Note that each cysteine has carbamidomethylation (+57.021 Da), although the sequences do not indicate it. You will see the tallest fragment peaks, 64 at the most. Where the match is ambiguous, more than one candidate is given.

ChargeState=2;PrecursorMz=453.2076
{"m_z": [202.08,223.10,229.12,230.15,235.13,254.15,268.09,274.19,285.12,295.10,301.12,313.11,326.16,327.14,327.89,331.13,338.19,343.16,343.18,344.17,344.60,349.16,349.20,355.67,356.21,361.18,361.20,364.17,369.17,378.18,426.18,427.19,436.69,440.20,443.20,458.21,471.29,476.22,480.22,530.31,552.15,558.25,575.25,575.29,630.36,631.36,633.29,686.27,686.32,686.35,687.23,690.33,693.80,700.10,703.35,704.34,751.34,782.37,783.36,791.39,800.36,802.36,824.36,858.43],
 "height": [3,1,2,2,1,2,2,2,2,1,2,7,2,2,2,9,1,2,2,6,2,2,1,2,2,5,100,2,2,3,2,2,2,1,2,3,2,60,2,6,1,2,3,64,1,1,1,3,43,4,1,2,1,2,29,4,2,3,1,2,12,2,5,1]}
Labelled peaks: b3-H2O 313.11, b3 331.13, internal QVD 343.16, y5-H2O²⁺ 343.18, y2-NH3 344.17, y2 361.20, y3-H2O 458.21, y3 476.22, y4 575.29, y5-NH3 686.32, y5 703.35
ID: DSQVDWR (very high, 99%)
Molecular formula: C38H56N12O14 | Share of listed intensity explained: 72% | Bond coverage: 4 of 6 | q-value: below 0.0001 | Protein: TonB-dependent outer membrane receptor ChvT (chvT, A0A0H3CCA6) | Organism: Caulobacter vibrioides | Observed mass: 904.401 Da

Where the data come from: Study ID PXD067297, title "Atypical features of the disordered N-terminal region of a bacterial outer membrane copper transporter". The sample was prepared from Caulobacter vibrioides NA1000. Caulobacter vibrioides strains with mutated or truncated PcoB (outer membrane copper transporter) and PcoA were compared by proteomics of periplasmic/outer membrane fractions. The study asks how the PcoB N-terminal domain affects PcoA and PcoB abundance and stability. Sample conditions: strain: NA1000; medium: PYE. Digestion protease: trypsin. The peptides were measured on timsTOF Pro.